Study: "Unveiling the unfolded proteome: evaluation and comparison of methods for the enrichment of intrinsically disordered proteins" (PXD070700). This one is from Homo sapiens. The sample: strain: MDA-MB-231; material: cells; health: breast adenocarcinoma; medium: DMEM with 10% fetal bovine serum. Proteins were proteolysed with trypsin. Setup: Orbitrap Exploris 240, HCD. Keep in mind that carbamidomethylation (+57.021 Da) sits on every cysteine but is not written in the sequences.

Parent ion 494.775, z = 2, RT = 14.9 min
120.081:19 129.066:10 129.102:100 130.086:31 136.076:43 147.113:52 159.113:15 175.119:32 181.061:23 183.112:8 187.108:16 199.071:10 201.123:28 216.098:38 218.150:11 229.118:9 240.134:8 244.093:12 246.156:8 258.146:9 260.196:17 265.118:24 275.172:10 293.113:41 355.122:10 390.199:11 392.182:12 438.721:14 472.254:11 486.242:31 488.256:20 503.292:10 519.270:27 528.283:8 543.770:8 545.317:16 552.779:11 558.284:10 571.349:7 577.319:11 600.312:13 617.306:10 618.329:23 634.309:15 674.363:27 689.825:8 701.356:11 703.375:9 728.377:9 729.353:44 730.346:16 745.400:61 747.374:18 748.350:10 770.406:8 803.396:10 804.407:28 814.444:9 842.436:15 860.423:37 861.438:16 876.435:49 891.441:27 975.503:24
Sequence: SRLDQELK, 0.80; or something else, 0.20
Peak labels:
120.081 19 ?
129.066 10 ?
129.102 100 y1-H2O
130.086 31 y1-NH3
136.076 43 ?
147.113 52 y1
159.113 15 ?
175.119 32 ?
181.061 23 ?
183.112 8 ?
187.108 16 ?
199.071 10 ?
201.123 28 ?
216.098 38 ?
218.150 11 ?
229.118 9 ?
240.134 8 ?
244.093 12 ?
246.156 8 ?
258.146 9 ?
260.196 17 y2
265.118 24 ?
275.172 10 ?
293.113 41 ?
355.122 10 ?
390.199 11 ?
392.182 12 ?
438.721 14 ?
472.254 11 b4
486.242 31 ?
488.256 20 ?
503.292 10 ?
519.270 27 ?
528.283 8 ?
543.770 8 ?
545.317 16 ?
552.779 11 ?
558.284 10 ?
571.349 7 ?
577.319 11 ?
600.312 13 b5
617.306 10 ?
618.329 23 ?
634.309 15 ?
674.363 27 ?
689.825 8 ?
701.356 11 a6
703.375 9 ?
728.377 9 y6-NH3
729.353 44 b6
730.346 16 ?
745.400 61 ?
747.374 18 ?
748.350 10 ?
770.406 8 ?
803.396 10 ?
804.407 28 ?
814.444 9 a7
842.436 15 b7
860.423 37 ?
861.438 16 ?
876.435 49 ?
891.441 27 ?
975.503 24 ?
Likely also present: SQYEVMAEQNRK/3 at m/z 494.91, with b2 216.098, y4 545.317, y6 745.400, y7 876.435, y8 975.503